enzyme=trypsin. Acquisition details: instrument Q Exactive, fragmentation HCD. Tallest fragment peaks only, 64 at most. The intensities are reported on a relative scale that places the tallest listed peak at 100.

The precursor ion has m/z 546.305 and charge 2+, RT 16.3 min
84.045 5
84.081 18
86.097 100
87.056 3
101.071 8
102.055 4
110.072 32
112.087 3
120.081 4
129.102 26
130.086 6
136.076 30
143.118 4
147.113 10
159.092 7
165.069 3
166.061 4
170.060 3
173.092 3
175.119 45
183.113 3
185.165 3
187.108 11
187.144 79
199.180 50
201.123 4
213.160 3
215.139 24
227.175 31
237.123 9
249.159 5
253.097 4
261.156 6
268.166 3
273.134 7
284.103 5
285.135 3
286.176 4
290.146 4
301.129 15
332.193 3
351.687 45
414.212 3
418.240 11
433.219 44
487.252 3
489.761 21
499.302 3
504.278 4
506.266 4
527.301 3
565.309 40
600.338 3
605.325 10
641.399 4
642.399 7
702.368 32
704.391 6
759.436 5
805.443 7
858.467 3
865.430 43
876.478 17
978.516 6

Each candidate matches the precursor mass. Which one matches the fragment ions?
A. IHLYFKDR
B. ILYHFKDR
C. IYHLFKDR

ILYHFKDR, choice B.

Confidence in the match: 0.99
Labelled peaks: y1 175.119, y2 290.146, y3 418.240, y4 565.309, y5 702.368, y5²⁺ 351.687, y6 865.430, y6²⁺ 433.219, y7 978.516, y7²⁺ 489.761, b2 227.175, b4 527.301, a2 199.180, a4 499.302, int. YH-CO 273.134, int. HF 285.135, int. YH 301.129, int. LYH 414.212, imm(K-NH3) 84.081, imm(L/I) 86.097, imm(H) 110.072, imm(R-NH3) 112.087, imm(F) 120.081, imm(Y) 136.076